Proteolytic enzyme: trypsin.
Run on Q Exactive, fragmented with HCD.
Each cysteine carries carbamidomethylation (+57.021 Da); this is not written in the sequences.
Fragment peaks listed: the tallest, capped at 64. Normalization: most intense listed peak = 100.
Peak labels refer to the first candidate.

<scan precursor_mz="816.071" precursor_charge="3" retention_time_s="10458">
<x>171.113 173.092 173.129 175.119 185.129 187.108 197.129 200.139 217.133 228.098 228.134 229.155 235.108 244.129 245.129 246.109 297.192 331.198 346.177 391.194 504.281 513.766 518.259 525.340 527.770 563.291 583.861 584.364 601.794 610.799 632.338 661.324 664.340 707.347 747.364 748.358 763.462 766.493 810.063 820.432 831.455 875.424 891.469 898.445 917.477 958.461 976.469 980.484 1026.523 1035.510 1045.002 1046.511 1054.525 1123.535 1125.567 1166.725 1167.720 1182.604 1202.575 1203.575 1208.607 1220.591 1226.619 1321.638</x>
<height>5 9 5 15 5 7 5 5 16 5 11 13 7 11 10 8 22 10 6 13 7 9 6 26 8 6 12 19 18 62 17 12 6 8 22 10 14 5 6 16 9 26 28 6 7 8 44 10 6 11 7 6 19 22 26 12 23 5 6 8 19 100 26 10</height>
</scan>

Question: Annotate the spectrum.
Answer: y1 (175.119), y3 (391.194), y4 (504.281), y5 (632.338), y6 (747.364), y7 (875.424), y8 (976.469), y9 (1123.535), y10 (1220.591), y10++ (610.799), y11 (1321.638), y11++ (661.324), b2 (228.134), b7 (707.347), b8 (820.432), b9 (891.469), b10 (1054.525), b10++ (527.770), b11 (1125.567), b11++ (563.291), b12 (1226.619), y4-NH3++ (244.129), y8-H2O (958.461), y10-H2O (1202.575), y10-NH3 (1203.575), y10-H2O++ (601.794), b12-H2O (1208.607), a2 (200.139), prec-H2O+++ (810.063), internal GL (171.113), internal AT (173.092), internal IA (185.129), internal PF-CO (217.133), internal AY (235.108), internal PF (245.129), internal TPF (346.177)

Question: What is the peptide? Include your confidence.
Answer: VQN(+0.98)GHGLIAYATPFTQDQLSER
Confidence: 90%

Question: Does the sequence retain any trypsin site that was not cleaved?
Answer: No, none.